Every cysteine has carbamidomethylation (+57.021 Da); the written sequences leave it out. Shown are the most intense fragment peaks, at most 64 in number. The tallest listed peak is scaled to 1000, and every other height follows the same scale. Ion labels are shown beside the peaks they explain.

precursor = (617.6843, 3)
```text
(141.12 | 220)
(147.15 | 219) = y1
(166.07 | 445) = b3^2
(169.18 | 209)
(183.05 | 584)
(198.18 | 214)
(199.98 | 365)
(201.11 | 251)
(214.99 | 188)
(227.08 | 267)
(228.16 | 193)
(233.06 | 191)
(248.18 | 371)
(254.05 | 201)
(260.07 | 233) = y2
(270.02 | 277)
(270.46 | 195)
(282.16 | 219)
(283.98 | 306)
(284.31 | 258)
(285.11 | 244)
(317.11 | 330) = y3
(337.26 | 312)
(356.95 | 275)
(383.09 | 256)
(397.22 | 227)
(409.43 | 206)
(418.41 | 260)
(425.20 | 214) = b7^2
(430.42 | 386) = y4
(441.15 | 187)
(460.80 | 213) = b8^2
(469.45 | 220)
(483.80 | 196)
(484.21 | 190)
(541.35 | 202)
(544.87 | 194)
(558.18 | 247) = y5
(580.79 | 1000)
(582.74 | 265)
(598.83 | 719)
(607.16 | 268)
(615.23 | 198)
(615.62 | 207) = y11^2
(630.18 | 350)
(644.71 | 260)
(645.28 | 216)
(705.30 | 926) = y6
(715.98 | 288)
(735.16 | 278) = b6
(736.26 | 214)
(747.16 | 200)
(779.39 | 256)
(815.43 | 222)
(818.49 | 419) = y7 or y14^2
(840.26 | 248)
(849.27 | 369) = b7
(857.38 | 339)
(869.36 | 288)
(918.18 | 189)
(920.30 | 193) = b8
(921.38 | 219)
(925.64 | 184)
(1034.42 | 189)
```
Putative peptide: KSNYELNAILFQLGIK - 99%
Chemical formula: C86H139N21O24
Theoretical neutral mass: 1850.0302 Da
Share of listed intensity explained: 26%
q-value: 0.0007

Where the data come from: Digested with trypsin. Fragmentation technique: HCD. Fragment m/z values are accurate only to about 0.5.